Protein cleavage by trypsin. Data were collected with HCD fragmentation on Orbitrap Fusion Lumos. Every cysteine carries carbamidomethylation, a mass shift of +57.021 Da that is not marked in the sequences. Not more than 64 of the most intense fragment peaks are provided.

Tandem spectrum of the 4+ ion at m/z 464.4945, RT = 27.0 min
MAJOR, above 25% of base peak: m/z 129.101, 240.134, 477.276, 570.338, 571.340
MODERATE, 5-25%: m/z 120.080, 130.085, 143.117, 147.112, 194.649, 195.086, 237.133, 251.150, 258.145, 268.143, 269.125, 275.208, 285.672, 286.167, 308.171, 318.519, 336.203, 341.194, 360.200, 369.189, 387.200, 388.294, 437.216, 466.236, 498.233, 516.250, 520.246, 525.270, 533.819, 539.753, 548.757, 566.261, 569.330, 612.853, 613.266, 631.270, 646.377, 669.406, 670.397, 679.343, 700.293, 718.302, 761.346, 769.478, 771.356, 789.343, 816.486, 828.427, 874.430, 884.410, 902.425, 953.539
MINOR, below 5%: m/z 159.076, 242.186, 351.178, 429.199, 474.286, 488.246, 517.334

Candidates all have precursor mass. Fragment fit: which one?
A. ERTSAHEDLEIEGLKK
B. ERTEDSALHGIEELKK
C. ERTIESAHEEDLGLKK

It's B: ERTEDSALHGIEELKK. Matched fragment ions of the b and y series: 7 for A, 19 for B and 5 for C.

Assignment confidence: secure
Marked peaks:
  129.101 y1-H2O+
  130.085 y1-NH3+
  147.112 y1+
  194.649 y3++
  268.143 b2-H2O+
  269.125 b2-NH3+
  275.208 y2+
  308.171 int LHG
  318.519 y8+++
  369.189 b3-H2O+
  387.200 b3+
  388.294 y3+
  429.199 int GIEE
  437.216 int HGIE
  477.276 y8++
  498.233 b4-H2O+
  517.334 y4+
  520.246 b9++
  533.819 y9++
  539.753 b10-H2O++
  548.757 b10++
  612.853 y11++
  631.270 b5+
  646.377 y5+
  700.293 b6-H2O+
  718.302 b6+
  761.346 a7+
  789.343 b7+
  816.486 y7+
  874.430 a8+
  884.410 b8-H2O+
  902.425 b8+
  953.539 y8+
Likely interfering peptide: ASVVPLGAGR (2+, m/z 463.78): b2+ 159.076, b3+ 258.145, y4+ 360.200, y6+ 570.338, y7+ 669.406